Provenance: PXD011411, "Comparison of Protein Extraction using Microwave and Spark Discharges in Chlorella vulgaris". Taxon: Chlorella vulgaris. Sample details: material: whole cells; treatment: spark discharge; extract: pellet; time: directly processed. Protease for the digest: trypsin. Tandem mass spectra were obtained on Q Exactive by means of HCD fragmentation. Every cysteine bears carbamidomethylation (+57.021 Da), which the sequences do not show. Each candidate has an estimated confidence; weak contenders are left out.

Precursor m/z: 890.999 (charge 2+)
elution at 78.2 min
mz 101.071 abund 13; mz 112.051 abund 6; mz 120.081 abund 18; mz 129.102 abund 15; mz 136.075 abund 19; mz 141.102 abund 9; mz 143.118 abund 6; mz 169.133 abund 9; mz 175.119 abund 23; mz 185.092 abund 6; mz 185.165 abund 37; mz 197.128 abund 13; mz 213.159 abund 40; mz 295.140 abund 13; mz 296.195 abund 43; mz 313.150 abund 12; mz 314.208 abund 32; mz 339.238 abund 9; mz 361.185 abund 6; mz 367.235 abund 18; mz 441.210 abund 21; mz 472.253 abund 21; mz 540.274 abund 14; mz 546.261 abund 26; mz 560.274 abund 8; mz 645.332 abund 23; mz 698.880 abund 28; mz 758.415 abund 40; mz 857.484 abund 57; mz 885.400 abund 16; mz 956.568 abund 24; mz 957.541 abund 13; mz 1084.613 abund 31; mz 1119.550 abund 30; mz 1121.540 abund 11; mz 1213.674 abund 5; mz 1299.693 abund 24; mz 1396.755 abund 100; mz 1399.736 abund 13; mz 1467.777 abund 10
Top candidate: VLTAPSQQVVLVNAGER
Assignment confidence: confident, 99%
Matched intensity: 70%; Backbone bonds with an ion: 11 of 16; Source protein: PsbP C-terminal domain-containing protein (D9Q98_008738, A0A9D4TIJ1)
Assigned peaks:
| m/z | ion |
|---|---|
| 175.119 | y1 |
| 361.185 | y3 |
| 546.261 | y5 |
| 645.332 | y6 |
| 758.415 | y7 |
| 857.484 | y8 |
| 1084.613 | y10 |
| 1299.693 | y12 |
| 1396.755 | y13 |
| 698.880 | y13++ |
| 213.159 | b2 |
| 314.208 | b3 |
| 296.195 | b3-H2O |
| 367.235 | b4-H2O |
| 185.165 | a2 |
| 185.092 | int. PS |
| 295.140 | int. PSQ-H2O |
| 313.150 | int. PSQ |
| 441.210 | int. PSQQ |
| 540.274 | int. PSQQV |
| 101.071 | Imm-Q |